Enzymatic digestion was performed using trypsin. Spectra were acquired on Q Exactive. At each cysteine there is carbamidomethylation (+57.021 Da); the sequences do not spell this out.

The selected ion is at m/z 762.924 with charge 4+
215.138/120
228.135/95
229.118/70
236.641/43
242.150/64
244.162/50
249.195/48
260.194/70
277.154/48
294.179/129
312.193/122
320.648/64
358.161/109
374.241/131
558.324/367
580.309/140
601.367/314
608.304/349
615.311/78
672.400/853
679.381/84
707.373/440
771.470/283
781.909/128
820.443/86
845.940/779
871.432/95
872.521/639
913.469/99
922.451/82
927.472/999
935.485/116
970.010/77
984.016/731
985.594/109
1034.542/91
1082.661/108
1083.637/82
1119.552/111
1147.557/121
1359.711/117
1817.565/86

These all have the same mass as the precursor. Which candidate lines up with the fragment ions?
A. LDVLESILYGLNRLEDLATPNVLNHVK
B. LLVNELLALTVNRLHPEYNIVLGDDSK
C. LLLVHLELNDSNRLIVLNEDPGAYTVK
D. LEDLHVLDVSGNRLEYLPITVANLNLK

Option D, LEDLHVLDVSGNRLEYLPITVANLNLK.

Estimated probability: 0.99
Ion assignments: 215.138 -> a2, 228.135 -> internal-NL, 229.118 -> internal-DL, 244.162 -> y4++, 260.194 -> y2, 277.154 -> internal-YL, 294.179 -> internal-PIT-H2O, 312.193 -> internal-PIT, 358.161 -> b3, 374.241 -> y3, 580.309 -> a5, 601.367 -> y5, 608.304 -> b5, 672.400 -> y6, 679.381 -> a6, 707.373 -> b6, 771.470 -> y7, 820.443 -> b7, 845.940 -> b15++, 872.521 -> y8, 927.472 -> b16++, 935.485 -> b8, 984.016 -> b17++, 985.594 -> y9, 1034.542 -> b9, 1082.661 -> y10